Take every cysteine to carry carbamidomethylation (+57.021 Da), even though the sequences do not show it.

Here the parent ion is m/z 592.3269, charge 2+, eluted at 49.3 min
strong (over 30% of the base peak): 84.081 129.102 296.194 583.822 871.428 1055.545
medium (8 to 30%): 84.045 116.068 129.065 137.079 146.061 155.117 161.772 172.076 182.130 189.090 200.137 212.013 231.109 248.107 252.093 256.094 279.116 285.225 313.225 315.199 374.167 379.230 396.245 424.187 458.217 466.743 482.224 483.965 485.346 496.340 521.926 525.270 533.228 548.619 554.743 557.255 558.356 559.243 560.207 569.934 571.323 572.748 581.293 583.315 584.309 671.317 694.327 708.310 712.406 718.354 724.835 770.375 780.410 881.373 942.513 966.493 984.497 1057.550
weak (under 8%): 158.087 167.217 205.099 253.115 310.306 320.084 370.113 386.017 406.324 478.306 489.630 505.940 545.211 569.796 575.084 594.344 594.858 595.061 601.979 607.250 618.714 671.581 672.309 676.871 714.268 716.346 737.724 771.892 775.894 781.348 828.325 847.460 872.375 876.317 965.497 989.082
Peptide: KALTVFGEYR
Est. probability: 99%
Formula: C55H86N14O15
Calculated mass: 1182.6397 Da
Mass error: -0.4 ppm
Explained intensity: 26%
Bonds covered: 5 of 9
Source protein: Phosphoesterase (hflC, I3R2N0)
Residues: 42-51
Protein's organism: Haloferax mediterranei
Neutral mass: 1182.639 Da
Residues the ladder does not order: F6-R10
Assigned peaks: 671.317 (y(5)) | 770.375 (y(6)) | 871.428 (y(7)) | 984.497 (y(8)) | 1055.545 (y(9)) | 200.137 (b(2)) | 313.225 (b(3)) | 966.493 (y(8)-H2O) | 182.130 (b(2)-H2O) | 296.194 (b(3)-NH3) | 285.225 (a(3)) | 583.315 (parent-H2O(2+)) | 583.822 (parent-NH3(2+)) | 84.045 (Imm-E-H2O) | 84.081 (Imm-K-NH3)

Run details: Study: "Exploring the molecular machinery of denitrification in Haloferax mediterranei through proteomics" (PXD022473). The specimen is from Haloferax mediterranei ATCC 33500. Experimental condition: strain: R-4 (ATCC 33500); material: membrane fraction (detergent micelles); genotype: wild type; treatment: anaerobic with 50 mM nitrate (denitrifying); time: 6 days anaerobic incubation; medium: 20% salt water with 0.5% yeast extract; extract: Triton X-100 solubilised membrane proteins; method: reversed-phase peptide LC, positive ESI QTOF, Auto MS/MS. Proteins were proteolysed with trypsin. Ions fragmented via CID.